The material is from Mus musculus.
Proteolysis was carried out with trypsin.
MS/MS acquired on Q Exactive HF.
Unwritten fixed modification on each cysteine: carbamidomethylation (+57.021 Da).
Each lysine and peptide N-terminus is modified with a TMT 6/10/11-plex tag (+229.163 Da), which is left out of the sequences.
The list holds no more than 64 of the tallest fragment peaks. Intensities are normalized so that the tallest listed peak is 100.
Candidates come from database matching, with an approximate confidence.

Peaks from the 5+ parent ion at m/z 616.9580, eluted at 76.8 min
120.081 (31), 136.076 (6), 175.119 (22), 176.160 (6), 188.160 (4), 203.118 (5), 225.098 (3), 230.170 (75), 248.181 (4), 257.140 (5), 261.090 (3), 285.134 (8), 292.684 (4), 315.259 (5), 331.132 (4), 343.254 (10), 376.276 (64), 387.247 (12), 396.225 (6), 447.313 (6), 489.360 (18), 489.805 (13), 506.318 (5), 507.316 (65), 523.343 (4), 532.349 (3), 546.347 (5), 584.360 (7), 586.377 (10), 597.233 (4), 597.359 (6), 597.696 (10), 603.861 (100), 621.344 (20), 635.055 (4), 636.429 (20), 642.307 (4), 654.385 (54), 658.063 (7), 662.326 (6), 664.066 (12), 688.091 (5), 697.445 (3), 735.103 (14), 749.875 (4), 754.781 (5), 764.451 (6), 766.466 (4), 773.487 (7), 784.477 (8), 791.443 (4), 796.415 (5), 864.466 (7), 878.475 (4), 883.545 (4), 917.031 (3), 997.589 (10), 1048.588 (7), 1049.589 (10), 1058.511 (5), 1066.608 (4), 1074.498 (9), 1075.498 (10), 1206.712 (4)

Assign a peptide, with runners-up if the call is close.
{"LYDKIDPEKLSVNSHFMK": 0.99}

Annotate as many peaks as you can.
immonium F = 120.08, immonium Y = 136.08, int SH = 225.10, tag ion = 230.17, int HF-CO = 257.14, int HF = 285.13, a1 = 315.26, b1 = 343.25, y1 = 376.28, y4++ = 396.23, b4++ = 489.81, b2 = 506.32, y2 = 507.32, b5++ = 546.35, int PEK = 584.36, int DKI = 586.38, b9+++ = 597.36, b9+++ 13C = 597.70, b6++ = 603.86, b3 = 621.34, b10+++ = 635.06, y3 = 654.39, b11+++ = 664.07, int PEKL = 697.45, b13+++ = 735.10, int PEKLS = 784.48, y4 = 791.44, y5 = 878.48, int PEKLSV = 883.55, b6 = 1206.71